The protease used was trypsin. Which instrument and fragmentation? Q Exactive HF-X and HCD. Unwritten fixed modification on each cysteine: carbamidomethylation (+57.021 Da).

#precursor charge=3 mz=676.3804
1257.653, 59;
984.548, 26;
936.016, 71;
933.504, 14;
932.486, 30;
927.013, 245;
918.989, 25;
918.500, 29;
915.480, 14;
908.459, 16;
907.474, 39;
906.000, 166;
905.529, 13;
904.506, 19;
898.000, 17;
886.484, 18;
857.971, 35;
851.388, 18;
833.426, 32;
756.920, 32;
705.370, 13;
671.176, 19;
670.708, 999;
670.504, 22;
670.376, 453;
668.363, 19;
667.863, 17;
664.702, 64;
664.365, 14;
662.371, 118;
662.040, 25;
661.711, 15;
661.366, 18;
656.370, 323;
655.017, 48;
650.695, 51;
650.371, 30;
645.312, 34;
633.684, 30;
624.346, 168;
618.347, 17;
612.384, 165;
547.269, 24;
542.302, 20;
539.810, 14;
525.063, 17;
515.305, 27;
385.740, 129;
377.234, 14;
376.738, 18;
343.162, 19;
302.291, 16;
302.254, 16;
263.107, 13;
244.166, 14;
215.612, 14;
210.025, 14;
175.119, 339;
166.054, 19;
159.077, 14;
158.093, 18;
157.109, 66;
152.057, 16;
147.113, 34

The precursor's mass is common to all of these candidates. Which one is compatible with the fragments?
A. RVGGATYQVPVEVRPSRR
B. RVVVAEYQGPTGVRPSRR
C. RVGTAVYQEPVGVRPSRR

Option A: RVGGATYQVPVEVRPSRR. Matched b and y ions stand at 13 for A, 8 for B and 9 for C.

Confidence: 99%
Assigned peaks:
157.109 y1-18
158.093 y1-17
175.119 y1
376.738 y6-18^2+
377.234 y6-17^2+
385.740 y6^2+
515.305 y4
539.810 y9-17^2+
542.302 b6
624.346 y17^3+
670.376 prec-18^3+
670.708 prec-17^3+
705.370 b7
756.920 b14^2+
833.426 b8
857.971 y15^2+
886.484 y16^2+
915.480 b9-17
918.500 b17-17^2+
927.013 b17^2+
932.486 b9
936.016 y17^2+
1257.653 b12